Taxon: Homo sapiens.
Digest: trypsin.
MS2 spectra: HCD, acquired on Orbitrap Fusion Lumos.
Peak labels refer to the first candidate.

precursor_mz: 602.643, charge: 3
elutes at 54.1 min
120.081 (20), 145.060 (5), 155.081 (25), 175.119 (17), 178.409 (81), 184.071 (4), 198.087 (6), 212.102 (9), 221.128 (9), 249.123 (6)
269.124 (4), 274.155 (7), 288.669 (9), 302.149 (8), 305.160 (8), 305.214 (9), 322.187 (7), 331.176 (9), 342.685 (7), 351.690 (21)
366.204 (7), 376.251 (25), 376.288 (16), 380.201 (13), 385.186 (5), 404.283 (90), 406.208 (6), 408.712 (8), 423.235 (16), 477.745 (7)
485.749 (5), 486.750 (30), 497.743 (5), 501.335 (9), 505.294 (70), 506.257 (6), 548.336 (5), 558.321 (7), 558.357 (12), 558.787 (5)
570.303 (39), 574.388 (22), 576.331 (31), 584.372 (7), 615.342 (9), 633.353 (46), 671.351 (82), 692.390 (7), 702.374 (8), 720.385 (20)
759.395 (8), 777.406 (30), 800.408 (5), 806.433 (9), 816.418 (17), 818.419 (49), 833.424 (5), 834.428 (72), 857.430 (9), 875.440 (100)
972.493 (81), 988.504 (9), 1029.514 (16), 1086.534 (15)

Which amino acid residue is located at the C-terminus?
R, that is, arginine.

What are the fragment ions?
175.119: y1 +R, 322.187: y2 +F, 423.235: y3 +T, 570.303: y4 +F, 671.351: y5 +T, 818.419: y6 +F, 875.440: y7 +G, 972.493: y8 +P, 486.750: y8^2+, 1029.514: y9 +G, 1086.534: y10 +G, 376.251: b1 +(+304.21)-A, 505.294: b2 +E, 576.331: b3 +A, 633.353: b4 +G, 720.385: b5 +S, 777.406: b6 +G, 834.428: b7 +G, 988.504: b9 +PG, 305.160: y2-NH3, 406.208: y3-NH3, 800.408: y6-H2O, 857.430: y7-H2O, 477.745: y8-H2O^2+, 506.257: y9-H2O^2+, 558.321: b3-H2O, 615.342: b4-H2O, 702.374: b5-H2O, 759.395: b6-H2O, 816.418: b7-H2O, 548.336: a3, 692.390: a5, 806.433: a7, 145.060: internal GS, 155.081: internal GP, 212.102: internal GGP, 221.128: internal FT-CO, 249.123: internal FT, 269.124: internal GGPG, 302.149: internal PGF, 120.081: immonium F, 305.214: intact tag

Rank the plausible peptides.
(+304.21)-AEAGSGGPGFTFTFR (0.99)

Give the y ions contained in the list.
y1, y2, y3, y4, y5, y6, y7, y8, y9 and y10.

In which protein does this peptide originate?
DnaJ homolog subfamily B member 2 (DNAJB2, P25686), residues 83 to 97.

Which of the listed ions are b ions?
b1, b2, b3, b4, b5, b6, b7 and b9.